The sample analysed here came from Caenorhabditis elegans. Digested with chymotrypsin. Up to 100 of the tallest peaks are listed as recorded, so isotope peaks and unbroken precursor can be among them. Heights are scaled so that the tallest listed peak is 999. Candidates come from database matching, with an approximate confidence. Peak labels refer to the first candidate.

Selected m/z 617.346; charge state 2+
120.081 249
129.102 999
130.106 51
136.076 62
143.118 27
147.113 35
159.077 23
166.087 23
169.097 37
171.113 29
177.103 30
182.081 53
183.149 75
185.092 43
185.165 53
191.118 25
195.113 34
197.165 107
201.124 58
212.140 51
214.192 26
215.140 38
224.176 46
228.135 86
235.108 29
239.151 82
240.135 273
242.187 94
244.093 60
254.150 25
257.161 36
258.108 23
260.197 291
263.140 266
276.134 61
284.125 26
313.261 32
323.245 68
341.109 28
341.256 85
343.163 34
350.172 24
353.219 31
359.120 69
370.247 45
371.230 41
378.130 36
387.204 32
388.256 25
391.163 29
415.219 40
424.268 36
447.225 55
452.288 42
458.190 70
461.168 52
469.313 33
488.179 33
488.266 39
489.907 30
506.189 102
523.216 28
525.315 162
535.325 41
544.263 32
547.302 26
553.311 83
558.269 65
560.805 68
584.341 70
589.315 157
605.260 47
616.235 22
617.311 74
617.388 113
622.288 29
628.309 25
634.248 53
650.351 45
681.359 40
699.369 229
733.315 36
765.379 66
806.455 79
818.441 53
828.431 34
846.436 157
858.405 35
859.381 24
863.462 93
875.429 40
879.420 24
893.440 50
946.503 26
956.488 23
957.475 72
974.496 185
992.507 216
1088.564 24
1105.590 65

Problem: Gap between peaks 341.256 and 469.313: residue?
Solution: The spacing of 128.057 matches glutamine (Q), whose residue mass is 128.059.

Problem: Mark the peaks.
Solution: 260.197 = y_2 | 388.256 = y_3 | 535.325 = y_4 | 650.351 = y_5 | 765.379 = y_6 | 893.440 = y_7 | 447.225 = y_7(2+) | 992.507 = y_8 | 1105.590 = y_9 | 242.187 = b_2 | 341.256 = b_3 | 469.313 = b_4 | 584.341 = b_5 | 699.369 = b_6 | 846.436 = b_7 | 974.496 = b_8 | 370.247 = y_3-H2O | 371.230 = y_3-NH3 | 875.429 = y_7-H2O | 1088.564 = y_9-NH3 | 224.176 = b_2-H2O | 323.245 = b_3-H2O | 452.288 = b_4-NH3 | 681.359 = b_6-H2O | 828.431 = b_7-H2O | 956.488 = b_8-H2O | 957.475 = b_8-NH3 | 214.192 = a_2 | 313.261 = a_3 | 818.441 = a_7 | 946.503 = a_8 | 343.163 = int. VQD | 359.120 = int. QDD | 378.130 = int. DDF | 391.163 = int. DFQ | 458.190 = int. VQDD | 506.189 = int. QDDF | 120.081 = imm F

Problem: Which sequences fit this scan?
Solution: KLVQDDFQKL
Confidence: 99%